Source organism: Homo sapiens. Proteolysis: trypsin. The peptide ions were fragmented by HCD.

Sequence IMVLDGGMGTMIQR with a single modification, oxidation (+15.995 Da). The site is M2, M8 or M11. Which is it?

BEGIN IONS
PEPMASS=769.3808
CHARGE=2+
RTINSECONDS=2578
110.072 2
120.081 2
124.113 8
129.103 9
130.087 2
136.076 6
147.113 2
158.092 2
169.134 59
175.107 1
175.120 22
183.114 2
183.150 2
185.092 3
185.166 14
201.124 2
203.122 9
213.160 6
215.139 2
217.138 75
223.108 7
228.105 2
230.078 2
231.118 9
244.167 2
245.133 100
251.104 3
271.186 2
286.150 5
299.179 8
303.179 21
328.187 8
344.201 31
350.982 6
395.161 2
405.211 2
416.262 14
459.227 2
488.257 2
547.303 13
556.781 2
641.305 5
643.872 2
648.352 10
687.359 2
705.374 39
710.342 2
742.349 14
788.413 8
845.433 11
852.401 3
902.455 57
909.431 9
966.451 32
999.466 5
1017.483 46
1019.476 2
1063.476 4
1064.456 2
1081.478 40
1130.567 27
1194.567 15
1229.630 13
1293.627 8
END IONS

M8 bears the modification, and the peptide is IMVLDGGM(+15.99)GTMIQR. On the basis of y4 at 547.303, y5 at 648.352 and y6 at 705.374, the site that fits is M8, not M11. The observation of b2 at 245.133, y9 at 966.451 and y10 at 1081.478 is consistent with M8 and inconsistent with M2.

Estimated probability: 99%
Matched peaks: 245.133 [b2], 217.138 [a2], 902.455 [y9-CH4SO], 1017.483 [y10-CH4SO], 1081.478 [y10], 705.374 [y6], 966.451 [y9], 344.201 [b3], 1130.567 [y11-CH4SO], 175.120 [y1], 303.179 [y2], 1194.567 [y11], 185.166 [internal VL-CO], 416.262 [y3], 547.303 [y4], 1229.630 [y12-CH4SO], 845.433 [y8-CH4SO], 648.352 [y5], 203.122 [internal MV-CO], 909.431 [y8], 231.118 [internal MV], 1293.627 [y12], 788.413 [y7-CH4SO], 328.187 [internal VLD], 213.160 [internal VL], 286.150 [y2-NH3], 1063.476 [y10-H2O], 852.401 [y7], 459.227 [internal MVLD], 1064.456 [y10-NH3], 687.359 [y6-H2O], 158.092 [y1-NH3], 230.078 [internal DGG]